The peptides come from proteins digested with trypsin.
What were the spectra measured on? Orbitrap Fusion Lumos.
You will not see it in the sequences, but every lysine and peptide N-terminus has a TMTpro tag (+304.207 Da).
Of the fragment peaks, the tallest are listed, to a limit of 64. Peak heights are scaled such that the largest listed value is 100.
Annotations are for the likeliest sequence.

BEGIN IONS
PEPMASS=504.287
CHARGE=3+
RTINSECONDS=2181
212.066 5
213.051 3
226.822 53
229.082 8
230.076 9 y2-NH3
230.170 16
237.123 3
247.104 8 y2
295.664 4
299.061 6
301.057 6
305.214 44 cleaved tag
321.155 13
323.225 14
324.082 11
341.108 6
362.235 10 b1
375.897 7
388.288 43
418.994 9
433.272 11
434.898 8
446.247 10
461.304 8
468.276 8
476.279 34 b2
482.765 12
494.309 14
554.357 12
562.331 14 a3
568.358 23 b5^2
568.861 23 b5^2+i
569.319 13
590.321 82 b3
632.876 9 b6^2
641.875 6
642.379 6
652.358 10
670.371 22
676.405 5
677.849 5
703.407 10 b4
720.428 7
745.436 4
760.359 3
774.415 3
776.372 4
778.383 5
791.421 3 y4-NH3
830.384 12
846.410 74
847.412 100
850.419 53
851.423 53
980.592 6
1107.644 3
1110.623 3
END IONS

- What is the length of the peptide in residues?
  8 amino acid residues.

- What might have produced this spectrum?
  GNNLKENN, firm

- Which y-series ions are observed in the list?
  y2.